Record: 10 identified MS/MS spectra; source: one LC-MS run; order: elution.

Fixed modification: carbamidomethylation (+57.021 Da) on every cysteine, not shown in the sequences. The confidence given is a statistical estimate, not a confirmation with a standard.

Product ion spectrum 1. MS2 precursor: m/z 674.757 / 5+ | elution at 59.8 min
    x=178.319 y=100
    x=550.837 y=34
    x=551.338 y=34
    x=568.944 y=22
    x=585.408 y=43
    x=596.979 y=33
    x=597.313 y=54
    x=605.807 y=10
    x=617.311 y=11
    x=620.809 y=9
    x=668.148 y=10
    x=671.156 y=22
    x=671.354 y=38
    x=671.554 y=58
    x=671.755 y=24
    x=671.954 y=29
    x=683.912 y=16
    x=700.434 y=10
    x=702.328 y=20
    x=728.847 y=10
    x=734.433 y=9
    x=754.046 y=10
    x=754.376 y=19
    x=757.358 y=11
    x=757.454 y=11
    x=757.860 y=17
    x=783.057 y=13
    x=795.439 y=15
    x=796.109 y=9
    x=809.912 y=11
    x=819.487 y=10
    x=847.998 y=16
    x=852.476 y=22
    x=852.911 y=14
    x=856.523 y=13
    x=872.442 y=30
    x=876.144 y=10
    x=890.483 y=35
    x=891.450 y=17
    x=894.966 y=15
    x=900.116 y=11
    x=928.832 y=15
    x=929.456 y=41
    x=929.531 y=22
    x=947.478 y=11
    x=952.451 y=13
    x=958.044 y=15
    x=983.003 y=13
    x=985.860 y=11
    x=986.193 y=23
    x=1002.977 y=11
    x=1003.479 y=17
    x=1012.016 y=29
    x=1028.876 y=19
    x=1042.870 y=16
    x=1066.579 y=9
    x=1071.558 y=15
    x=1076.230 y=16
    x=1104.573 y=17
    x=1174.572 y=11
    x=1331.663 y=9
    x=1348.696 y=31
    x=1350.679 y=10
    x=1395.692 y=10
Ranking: {"QVLVKDGVAPSRVTAVGYGESRPVADNATEAGR": "99%"}
Observed mass: 3368.749 Da
Peak labels:
585.408: c_5
620.809: z_12++
671.156: precursor-H2O^5
671.354: precursor-NH3^5
671.554: precursor-NH3^5 isotope
671.755: precursor-NH3^5 2nd isotope
671.954: precursor-NH3^5 3rd isotope
683.912: c_13++
700.434: c_6
702.328: z_7
728.847: z_14++
734.433: c_14++
754.046: z_22+++
754.376: z_22+++ isotope
757.358: z_15++
757.454: c_7
757.860: z_15++ isotope
783.057: z_23+++
795.439: c_23+++
819.487: c_16++
847.998: c_17++
856.523: c_8
890.483: c_26+++
929.456: z_28+++
929.531: c_18++
952.451: z_19++
958.044: c_19++
985.860: c_29+++
986.193: c_29+++ isotope
1002.977: z_20++
1003.479: y_10
1028.876: c_30+++
1042.870: z_31+++
1071.558: c_32+++

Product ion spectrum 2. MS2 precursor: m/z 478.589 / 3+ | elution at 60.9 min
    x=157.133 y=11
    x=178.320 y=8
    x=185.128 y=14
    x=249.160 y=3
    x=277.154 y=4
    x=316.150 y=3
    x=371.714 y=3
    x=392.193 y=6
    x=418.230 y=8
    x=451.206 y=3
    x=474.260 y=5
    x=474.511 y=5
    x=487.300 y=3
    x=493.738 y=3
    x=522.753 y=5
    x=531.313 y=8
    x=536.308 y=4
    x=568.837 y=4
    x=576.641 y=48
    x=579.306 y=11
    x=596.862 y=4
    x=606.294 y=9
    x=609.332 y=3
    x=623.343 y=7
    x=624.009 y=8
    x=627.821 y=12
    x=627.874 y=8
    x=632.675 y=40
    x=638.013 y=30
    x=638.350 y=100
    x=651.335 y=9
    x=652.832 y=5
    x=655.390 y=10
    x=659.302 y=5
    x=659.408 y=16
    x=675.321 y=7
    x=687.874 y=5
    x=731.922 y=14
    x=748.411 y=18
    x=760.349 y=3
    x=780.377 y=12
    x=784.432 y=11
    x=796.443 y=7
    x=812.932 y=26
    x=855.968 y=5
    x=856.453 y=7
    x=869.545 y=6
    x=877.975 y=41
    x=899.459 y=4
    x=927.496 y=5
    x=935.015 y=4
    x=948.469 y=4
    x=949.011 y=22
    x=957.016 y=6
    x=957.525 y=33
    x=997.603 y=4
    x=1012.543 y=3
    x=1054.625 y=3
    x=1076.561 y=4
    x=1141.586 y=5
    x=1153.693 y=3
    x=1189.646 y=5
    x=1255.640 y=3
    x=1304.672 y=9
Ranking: {"LYELDEAPKLDK": "99%"}
Observed mass: 1432.745 Da
Peak labels:
249.160: a_2
277.154: b_2
487.300: z_4
536.308: c_4
579.306: y_10++
651.335: c_5
655.390: z_6
780.377: c_6
784.432: z_7
899.459: z_8
948.469: c_8
1012.543: z_9
1076.561: c_9
1141.586: z_10
1189.646: c_10
1304.672: c_11

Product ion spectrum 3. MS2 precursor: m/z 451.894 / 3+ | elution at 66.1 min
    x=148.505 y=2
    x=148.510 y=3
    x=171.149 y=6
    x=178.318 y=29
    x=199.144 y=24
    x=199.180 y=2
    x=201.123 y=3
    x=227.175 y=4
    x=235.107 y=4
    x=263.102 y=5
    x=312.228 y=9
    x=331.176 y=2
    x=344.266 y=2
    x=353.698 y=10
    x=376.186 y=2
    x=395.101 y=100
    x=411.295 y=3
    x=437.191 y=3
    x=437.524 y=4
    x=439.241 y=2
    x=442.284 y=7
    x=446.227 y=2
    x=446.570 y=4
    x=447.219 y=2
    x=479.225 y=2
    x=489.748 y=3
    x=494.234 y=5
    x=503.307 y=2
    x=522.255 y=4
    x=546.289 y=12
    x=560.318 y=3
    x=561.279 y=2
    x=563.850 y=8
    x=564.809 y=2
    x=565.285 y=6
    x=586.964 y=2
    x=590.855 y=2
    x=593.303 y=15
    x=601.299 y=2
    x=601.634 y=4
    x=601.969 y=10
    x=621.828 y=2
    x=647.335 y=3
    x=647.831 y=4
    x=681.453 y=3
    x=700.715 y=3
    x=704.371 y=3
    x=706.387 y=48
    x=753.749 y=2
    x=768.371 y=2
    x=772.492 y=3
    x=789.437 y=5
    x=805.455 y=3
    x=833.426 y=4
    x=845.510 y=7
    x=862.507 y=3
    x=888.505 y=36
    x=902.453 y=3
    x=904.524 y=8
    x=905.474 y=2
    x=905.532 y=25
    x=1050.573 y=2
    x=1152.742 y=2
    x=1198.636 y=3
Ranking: {"DFLESGKFPDAK": "90%"}
Observed mass: 1352.660 Da
Peak labels:
201.123: y_2-NH3
235.107: a_2
263.102: b_2
376.186: b_3
489.748: y_9++
522.255: c_4
546.289: y_10++
561.279: z_5
833.426: z_8

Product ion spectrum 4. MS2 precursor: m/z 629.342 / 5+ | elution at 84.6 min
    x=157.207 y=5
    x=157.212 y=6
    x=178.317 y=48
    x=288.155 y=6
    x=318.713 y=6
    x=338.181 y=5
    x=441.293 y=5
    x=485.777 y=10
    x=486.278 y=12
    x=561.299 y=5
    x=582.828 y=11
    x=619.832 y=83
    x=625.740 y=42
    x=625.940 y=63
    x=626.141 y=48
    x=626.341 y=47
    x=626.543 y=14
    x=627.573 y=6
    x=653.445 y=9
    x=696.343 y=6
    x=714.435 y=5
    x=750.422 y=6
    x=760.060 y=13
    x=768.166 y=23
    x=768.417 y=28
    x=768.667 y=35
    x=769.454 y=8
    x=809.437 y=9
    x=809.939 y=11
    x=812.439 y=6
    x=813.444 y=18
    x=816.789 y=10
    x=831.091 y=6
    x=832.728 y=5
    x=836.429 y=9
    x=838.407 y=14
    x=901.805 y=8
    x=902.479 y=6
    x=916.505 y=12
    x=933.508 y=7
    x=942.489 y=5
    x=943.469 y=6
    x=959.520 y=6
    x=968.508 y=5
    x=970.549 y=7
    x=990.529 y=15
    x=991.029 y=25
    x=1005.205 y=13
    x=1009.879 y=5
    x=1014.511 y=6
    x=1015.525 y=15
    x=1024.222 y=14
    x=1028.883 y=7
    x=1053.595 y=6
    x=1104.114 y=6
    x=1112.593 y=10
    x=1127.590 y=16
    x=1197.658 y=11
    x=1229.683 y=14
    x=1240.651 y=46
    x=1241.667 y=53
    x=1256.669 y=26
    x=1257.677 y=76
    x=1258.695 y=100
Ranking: {"GRPILVGTATIETSEHVSNLLNKEGIEHK": "90%"}
Observed mass: 3141.674 Da
Peak labels:
318.713: b_6++
441.293: c_4
582.828: z_10++
625.740: precursor-H2O^5
625.940: precursor-NH3^5
626.141: precursor-NH3^5 isotope
626.341: precursor-NH3^5 2nd isotope
626.543: precursor-NH3^5 3rd isotope
653.445: c_6
696.343: z_6
760.060: y_20+++
768.417: b_22+++
809.437: y_14++
809.939: y_14++ isotope
816.789: c_23+++
831.091: z_23+++
836.429: y_23+++
901.805: z_25+++
916.505: c_26+++
933.508: c_18++
959.520: c_27+++
990.529: c_19++
991.029: c_19++ isotope
1005.205: c_28+++

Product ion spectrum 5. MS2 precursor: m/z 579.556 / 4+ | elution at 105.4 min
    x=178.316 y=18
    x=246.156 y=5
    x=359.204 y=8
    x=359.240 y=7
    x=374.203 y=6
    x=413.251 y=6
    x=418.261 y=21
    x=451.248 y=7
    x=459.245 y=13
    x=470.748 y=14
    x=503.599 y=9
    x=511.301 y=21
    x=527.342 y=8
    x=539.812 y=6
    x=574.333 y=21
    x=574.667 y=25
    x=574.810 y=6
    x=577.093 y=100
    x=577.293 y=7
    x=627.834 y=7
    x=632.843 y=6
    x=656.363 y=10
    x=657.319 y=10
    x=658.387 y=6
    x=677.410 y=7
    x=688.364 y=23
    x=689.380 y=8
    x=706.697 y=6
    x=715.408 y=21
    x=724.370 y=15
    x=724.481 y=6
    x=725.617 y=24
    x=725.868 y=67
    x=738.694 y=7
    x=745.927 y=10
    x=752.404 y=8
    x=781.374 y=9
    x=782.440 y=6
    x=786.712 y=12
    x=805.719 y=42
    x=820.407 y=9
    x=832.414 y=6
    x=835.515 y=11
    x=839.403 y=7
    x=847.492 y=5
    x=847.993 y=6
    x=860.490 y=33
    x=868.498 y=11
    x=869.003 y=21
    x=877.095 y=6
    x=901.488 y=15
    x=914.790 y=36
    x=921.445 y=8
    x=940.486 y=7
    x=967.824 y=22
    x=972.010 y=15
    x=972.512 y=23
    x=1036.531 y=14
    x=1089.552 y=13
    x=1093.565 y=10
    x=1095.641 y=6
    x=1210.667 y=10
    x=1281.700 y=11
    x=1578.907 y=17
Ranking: {"LNEHGYIIPGLGDAGDKIFGTK": "90%"}
Observed mass: 2314.195 Da
Peak labels:
374.203: c_3
459.245: y_14+++
470.748: b_8++
632.843: b_12++
677.410: z_6
688.364: y_14++
725.868: b_14++
820.407: c_16++
940.486: b_8
972.010: z_19++
972.512: z_19++ isotope
1036.531: z_20++
1093.565: c_21++
1281.700: c_12

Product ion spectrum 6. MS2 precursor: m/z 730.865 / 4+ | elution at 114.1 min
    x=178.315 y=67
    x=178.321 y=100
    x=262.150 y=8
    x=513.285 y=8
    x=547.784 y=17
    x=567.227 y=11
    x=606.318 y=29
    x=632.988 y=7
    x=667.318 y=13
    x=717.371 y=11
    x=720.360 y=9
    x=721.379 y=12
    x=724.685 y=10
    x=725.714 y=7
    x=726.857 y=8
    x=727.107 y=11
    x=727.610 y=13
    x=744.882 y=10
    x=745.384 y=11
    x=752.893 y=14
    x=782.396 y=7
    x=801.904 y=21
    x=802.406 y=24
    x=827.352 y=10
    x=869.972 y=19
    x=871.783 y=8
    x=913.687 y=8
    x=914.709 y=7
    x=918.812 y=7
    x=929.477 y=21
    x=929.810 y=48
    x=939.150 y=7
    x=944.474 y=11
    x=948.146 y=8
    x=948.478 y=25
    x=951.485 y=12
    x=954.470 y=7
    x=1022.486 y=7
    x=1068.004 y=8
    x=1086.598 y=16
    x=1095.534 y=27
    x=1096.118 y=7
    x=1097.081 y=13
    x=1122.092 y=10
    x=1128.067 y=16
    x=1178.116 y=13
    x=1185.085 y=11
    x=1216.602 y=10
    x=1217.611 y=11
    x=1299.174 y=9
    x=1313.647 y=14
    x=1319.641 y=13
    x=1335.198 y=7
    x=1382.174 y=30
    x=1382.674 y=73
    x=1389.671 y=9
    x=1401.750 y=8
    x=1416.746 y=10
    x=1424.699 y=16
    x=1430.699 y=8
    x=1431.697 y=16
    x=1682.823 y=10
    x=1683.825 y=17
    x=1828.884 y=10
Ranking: {"M(+15.99)CELNVIQQVANVGHTSIVQNAWHR": "90%"}
Observed mass: 2919.431 Da
Peak labels:
547.784: z_9++
567.227: c_4
606.318: y_10++
667.318: z_5
744.882: z_13++
745.384: z_13++ isotope
752.893: y_13++
801.904: z_14++
802.406: z_14++ isotope
1128.067: c_20++
1178.116: z_21++
1185.085: c_21++
1299.174: z_23++
1313.647: c_23++
1319.641: c_11
1382.174: c_24++
1382.674: c_24++ isotope

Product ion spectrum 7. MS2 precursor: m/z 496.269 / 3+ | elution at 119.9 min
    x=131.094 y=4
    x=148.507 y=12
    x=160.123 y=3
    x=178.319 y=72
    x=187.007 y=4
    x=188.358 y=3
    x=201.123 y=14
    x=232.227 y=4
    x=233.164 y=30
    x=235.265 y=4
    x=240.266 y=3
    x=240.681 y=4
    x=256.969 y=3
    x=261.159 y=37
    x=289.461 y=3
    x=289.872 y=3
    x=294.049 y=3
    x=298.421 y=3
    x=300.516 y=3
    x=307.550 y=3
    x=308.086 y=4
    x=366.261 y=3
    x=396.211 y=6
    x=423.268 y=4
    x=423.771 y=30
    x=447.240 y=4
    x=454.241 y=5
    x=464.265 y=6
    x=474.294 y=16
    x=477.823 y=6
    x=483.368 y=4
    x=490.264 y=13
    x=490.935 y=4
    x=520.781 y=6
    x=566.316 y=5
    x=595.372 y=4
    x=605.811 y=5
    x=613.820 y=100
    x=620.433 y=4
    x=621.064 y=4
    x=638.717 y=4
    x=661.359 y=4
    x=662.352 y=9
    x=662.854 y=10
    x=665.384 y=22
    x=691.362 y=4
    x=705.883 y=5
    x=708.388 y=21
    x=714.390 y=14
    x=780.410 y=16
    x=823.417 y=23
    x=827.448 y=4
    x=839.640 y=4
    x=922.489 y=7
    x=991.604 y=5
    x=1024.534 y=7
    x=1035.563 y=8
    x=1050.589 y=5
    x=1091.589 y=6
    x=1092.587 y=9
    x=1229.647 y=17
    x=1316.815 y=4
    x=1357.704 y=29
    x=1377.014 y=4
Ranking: {"FIWMLDVIGHQK": "99%"}
Observed mass: 1485.785 Da
Peak labels:
131.094: z_1
233.164: a_2
261.159: b_2
396.211: z_3
447.240: b_3
454.241: z_4+H
464.265: c_3
490.264: precursor-H2O+++
520.781: y_9++
566.316: z_5
605.811: z_10++
613.820: y_10++
661.359: y_11-H2O++
662.352: z_11++
662.854: z_11++ isotope
665.384: z_6
691.362: b_5
708.388: c_5
780.410: z_7
823.417: c_6
922.489: c_7
1024.534: z_9
1035.563: c_8
1092.587: c_9
1229.647: c_10
1357.704: c_11

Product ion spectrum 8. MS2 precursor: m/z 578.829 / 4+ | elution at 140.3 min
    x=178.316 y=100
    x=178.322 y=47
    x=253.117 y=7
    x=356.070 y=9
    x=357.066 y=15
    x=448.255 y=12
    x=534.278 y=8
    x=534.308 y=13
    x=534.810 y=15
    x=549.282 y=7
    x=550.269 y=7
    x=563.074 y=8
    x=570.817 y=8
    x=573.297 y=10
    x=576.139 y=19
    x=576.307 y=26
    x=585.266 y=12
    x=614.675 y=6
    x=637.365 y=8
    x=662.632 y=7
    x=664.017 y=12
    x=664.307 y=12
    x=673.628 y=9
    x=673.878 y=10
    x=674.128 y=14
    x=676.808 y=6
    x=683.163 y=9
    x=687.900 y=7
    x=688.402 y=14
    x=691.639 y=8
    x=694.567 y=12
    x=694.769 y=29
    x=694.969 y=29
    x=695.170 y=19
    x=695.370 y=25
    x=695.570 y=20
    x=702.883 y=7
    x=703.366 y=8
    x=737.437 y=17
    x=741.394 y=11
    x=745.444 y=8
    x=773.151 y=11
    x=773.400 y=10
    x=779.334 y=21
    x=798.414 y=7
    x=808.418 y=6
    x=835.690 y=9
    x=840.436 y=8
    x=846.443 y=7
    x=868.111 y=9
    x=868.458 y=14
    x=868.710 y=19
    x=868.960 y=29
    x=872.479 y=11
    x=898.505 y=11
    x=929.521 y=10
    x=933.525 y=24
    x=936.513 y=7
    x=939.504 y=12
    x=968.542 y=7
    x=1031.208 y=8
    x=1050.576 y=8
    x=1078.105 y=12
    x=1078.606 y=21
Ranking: {"VPAYSPHAVAEHAVALILALNR": "90%"}
Observed mass: 2311.287 Da
Peak labels:
448.255: c_4
534.278: c_5-H
576.307: b_17+++
687.900: z_13++
737.437: z_14++
745.444: y_14++
798.414: b_16-H2O++
840.436: c_8
872.479: c_17++
933.525: z_18++
939.504: c_9
1050.576: z_20++
1078.105: c_21++
1078.606: c_21++ isotope

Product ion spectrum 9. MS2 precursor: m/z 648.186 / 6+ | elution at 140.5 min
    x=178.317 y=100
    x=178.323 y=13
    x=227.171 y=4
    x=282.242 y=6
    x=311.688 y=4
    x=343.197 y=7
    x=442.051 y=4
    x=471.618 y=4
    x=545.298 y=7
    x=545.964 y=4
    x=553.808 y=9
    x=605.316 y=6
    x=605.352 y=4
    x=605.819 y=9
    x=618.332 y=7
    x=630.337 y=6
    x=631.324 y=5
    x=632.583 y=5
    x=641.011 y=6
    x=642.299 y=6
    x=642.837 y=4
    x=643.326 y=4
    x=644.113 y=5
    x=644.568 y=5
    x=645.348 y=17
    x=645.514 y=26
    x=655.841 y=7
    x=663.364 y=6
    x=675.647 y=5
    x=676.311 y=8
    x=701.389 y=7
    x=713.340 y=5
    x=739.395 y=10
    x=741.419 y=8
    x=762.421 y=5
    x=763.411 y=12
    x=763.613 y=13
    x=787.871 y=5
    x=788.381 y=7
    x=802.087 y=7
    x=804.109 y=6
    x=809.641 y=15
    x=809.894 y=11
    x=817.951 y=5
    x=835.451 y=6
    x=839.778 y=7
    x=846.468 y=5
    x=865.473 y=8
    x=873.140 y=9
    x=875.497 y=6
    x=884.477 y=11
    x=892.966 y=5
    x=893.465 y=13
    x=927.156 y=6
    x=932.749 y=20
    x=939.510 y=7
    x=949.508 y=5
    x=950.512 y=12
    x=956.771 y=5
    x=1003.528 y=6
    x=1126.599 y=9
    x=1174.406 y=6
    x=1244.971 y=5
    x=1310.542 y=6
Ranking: {"QMGVPVHINIEEIRKPELDGMLVAQSVAQQLERR": "90%"}
Observed mass: 3883.072 Da
Peak labels:
343.197: z_5++
545.298: b_10++
553.808: c_10++
618.332: c_11++
645.348: precursor-NH3^6
645.514: precursor-NH3^6 isotope
663.364: c_17+++
739.395: c_13++
741.419: z_13++
802.087: c_21+++
835.451: z_15++
839.778: c_22+++
846.468: y_22+++
884.477: z_7
892.966: z_16++
927.156: z_24+++
949.508: z_17++
1126.599: z_20++

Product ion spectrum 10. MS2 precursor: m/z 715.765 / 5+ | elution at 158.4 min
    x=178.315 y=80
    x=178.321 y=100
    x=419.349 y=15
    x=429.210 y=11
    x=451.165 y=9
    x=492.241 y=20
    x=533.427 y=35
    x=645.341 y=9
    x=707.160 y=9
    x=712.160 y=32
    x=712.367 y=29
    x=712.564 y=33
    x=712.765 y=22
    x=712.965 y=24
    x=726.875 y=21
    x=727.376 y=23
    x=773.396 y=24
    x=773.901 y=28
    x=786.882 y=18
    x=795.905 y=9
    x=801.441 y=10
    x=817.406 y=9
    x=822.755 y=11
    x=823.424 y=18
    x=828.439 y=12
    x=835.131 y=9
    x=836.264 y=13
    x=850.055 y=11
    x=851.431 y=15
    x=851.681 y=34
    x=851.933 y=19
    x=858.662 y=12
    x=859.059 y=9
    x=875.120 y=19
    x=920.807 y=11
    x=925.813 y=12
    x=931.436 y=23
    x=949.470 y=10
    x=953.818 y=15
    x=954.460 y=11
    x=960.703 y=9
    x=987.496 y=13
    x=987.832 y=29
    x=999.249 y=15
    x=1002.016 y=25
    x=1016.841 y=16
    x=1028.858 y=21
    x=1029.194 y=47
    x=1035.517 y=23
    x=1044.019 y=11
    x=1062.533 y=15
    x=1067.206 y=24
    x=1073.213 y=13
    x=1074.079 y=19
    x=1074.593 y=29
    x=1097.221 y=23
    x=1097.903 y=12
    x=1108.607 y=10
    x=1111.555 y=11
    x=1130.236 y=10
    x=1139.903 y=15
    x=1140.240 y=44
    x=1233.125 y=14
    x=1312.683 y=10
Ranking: {"TATSNDPLHGVTLQHVLTTLVEHYEWSGLAER": "90%"}
Observed mass: 3573.789 Da
Peak labels:
492.241: c_5
712.160: precursor-H2O^5
712.367: precursor-NH3^5
712.564: precursor-NH3^5 isotope
712.765: precursor-NH3^5 2nd isotope
712.965: precursor-NH3^5 3rd isotope
726.875: c_14++
727.376: c_14++ isotope
786.882: b_15++
817.406: c_8
822.755: z_21+++
925.813: y_24+++
931.436: z_8
954.460: c_9
987.496: c_26+++
987.832: c_26+++ isotope
1002.016: y_17++
1028.858: z_27+++
1029.194: z_27+++ isotope
1035.517: c_28+++
1062.533: z_18++
1073.213: c_29+++
1108.607: c_21++
1139.903: c_31+++
1140.240: c_31+++ isotope
1233.125: b_23++

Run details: The sample: organism: Homo sapiens; method: Orbitrap Fusion Lumos, trypsin digest, EThcD. The proteins underwent trypsin digestion. Note that fragmentation was by EThcD.